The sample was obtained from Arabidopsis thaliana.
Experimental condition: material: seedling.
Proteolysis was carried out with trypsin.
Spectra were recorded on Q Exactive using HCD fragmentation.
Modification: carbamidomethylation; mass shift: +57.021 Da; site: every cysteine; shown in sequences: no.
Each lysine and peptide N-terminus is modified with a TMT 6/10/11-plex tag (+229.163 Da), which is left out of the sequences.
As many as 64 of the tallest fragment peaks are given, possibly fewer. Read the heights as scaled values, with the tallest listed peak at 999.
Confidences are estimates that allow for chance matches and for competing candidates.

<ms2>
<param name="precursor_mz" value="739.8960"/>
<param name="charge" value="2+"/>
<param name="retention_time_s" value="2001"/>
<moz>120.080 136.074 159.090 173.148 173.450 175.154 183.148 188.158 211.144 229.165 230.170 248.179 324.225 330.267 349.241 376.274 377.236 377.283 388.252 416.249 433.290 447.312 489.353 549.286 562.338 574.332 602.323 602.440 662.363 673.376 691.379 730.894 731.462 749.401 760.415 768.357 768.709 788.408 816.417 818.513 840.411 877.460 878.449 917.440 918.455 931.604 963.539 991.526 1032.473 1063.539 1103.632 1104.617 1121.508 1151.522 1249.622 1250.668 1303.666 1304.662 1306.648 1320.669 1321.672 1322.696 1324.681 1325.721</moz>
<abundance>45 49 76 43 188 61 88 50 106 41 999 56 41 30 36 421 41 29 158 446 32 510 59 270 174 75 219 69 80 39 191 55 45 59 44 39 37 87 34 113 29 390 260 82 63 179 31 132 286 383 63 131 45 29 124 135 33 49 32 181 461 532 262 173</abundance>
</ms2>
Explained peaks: {"imm(W)": 159.09, "cleaved tag": 230.17, "y1": 376.27, "a1": 388.25, "b1": 416.25, "y2": 447.31, "y3": 562.34, "a2": 574.33, "b2": 602.32, "y4-18": 673.38, "y4": 691.38, "parent-18(2+)": 730.89, "a3": 760.42, "b3": 788.41, "y5": 877.46, "b4": 917.44, "b5": 1032.47, "y6": 1063.54}
Candidate: WWWEDAK, probability 99%
Monoisotopic mass: 1477.7760 Da | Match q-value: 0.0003 | Order not fixed by the main ion series: none
Likely interfering peptide: FGDISELIK, charge 2, m/z 740.44; its peaks: b3 549.29, y3 602.44, b5 749.40, y5 818.51, y6 931.60, b7 991.53, b8 1104.62